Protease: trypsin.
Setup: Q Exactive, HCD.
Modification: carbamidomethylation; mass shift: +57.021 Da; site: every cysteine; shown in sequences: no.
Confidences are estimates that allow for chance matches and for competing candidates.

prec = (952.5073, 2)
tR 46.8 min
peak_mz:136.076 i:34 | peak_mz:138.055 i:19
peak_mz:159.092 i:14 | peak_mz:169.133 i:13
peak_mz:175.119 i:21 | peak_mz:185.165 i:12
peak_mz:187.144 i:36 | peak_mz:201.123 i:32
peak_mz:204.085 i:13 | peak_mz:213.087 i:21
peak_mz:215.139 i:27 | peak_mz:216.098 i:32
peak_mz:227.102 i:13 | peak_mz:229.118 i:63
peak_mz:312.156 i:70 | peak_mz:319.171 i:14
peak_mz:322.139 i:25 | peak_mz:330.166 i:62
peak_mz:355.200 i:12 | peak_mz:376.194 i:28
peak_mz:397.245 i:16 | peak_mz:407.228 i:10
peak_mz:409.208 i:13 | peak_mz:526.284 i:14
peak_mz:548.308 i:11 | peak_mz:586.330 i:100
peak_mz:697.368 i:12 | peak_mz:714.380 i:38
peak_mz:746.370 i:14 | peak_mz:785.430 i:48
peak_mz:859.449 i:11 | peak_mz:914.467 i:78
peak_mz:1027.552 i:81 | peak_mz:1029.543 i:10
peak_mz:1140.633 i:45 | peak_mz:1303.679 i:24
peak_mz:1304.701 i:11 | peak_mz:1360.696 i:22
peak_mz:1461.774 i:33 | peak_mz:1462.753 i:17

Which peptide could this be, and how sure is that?
VETITGYLIEAQPLGGSR
ID confidence: 0.99

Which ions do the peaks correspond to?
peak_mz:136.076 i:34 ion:imm(Y) | peak_mz:138.055 i:19 ion:?
peak_mz:159.092 i:14 ion:? | peak_mz:169.133 i:13 ion:?
peak_mz:175.119 i:21 ion:y1 | peak_mz:185.165 i:12 ion:?
peak_mz:187.144 i:36 ion:int(TI-28) | peak_mz:201.123 i:32 ion:a2
peak_mz:204.085 i:13 ion:? | peak_mz:213.087 i:21 ion:?
peak_mz:215.139 i:27 ion:int(TI) | peak_mz:216.098 i:32 ion:?
peak_mz:227.102 i:13 ion:? | peak_mz:229.118 i:63 ion:b2
peak_mz:312.156 i:70 ion:b3-18 | peak_mz:319.171 i:14 ion:y3
peak_mz:322.139 i:25 ion:int(TGY) | peak_mz:330.166 i:62 ion:b3
peak_mz:355.200 i:12 ion:? | peak_mz:376.194 i:28 ion:y4
peak_mz:397.245 i:16 ion:? | peak_mz:407.228 i:10 ion:?
peak_mz:409.208 i:13 ion:? | peak_mz:526.284 i:14 ion:b5-18
peak_mz:548.308 i:11 ion:? | peak_mz:586.330 i:100 ion:y6
peak_mz:697.368 i:12 ion:y7-17 | peak_mz:714.380 i:38 ion:y7
peak_mz:746.370 i:14 ion:b7-18 | peak_mz:785.430 i:48 ion:y8
peak_mz:859.449 i:11 ion:b8-18 | peak_mz:914.467 i:78 ion:y9
peak_mz:1027.552 i:81 ion:y10 | peak_mz:1029.543 i:10 ion:?
peak_mz:1140.633 i:45 ion:y11 | peak_mz:1303.679 i:24 ion:?
peak_mz:1304.701 i:11 ion:? | peak_mz:1360.696 i:22 ion:?
peak_mz:1461.774 i:33 ion:y14 | peak_mz:1462.753 i:17 ion:?

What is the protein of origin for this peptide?
Fibronectin (LOC106593628, A0ABM3D587), residues 1943 to 1960 (not unique: other genes encoding it, 2).

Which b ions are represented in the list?
b2 and b3.

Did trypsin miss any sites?
Count: 0.

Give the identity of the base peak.
The annotation at m/z 586.330 is y6, which stands for the last 6 residues (PLGGSR), charge 1+.